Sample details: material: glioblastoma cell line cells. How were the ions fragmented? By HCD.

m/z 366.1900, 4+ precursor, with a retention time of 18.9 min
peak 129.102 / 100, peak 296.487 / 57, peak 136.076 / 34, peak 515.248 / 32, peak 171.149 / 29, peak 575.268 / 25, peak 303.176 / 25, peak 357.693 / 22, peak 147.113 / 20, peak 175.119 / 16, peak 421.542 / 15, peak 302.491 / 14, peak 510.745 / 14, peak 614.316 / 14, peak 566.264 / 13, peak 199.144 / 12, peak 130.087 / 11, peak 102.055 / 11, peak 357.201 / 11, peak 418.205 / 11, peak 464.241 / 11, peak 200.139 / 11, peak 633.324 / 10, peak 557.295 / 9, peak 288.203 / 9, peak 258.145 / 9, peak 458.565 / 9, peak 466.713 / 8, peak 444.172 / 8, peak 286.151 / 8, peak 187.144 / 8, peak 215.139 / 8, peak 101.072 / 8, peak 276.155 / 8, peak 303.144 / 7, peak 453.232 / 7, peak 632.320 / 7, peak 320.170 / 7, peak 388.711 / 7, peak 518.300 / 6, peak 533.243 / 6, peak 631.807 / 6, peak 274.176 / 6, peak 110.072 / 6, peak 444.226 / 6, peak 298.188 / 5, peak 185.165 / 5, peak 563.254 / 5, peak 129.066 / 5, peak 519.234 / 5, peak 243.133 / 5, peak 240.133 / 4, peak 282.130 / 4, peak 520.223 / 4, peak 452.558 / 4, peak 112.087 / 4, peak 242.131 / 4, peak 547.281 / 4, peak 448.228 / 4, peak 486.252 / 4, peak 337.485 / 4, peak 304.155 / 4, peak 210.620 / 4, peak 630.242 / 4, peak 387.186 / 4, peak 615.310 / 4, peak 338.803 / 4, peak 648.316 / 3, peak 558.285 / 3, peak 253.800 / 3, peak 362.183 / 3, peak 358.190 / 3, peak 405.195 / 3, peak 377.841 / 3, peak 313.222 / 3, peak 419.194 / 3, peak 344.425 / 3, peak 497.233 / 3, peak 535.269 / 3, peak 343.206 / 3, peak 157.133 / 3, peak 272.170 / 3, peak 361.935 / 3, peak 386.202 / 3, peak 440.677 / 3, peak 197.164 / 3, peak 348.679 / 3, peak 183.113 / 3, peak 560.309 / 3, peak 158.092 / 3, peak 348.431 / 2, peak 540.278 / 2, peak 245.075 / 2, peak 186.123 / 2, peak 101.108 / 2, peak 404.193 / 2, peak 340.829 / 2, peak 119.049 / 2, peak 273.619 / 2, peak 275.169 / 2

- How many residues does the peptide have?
  12 residues.

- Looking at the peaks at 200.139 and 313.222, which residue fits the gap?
  The residue mass of leucine or isoleucine (L/I) is 113.084, which matches the gap of 113.083.

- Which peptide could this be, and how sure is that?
  * AKIEDEKKDEEK | good, 90%

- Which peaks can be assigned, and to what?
  101.108 = imm K, 102.055 = imm E, 129.102 = y1-H2O, 130.087 = y1-NH3, 147.113 = y1, 183.113 = b2-NH3, 200.139 = b2, 258.145 = y2-H2O, 276.155 = y2, 302.491 = y7+++, 313.222 = b3, 340.829 = y8+++, 348.431 = y11++++, 348.679 = y11++++ M+1, 361.935 = precursor-NH3++++, 362.183 = precursor-NH3++++ M+1, 387.186 = y3-H2O, 388.711 = y6++, 405.195 = y3, 421.542 = y10+++, 444.226 = y7-H2O++, 453.232 = y7++, 464.241 = y11+++, 486.252 = internal KIED, 510.745 = y8++, 520.223 = y4, 557.295 = b5, 566.264 = y9-H2O++, 575.268 = y9++, 631.807 = y10++, 648.316 = y5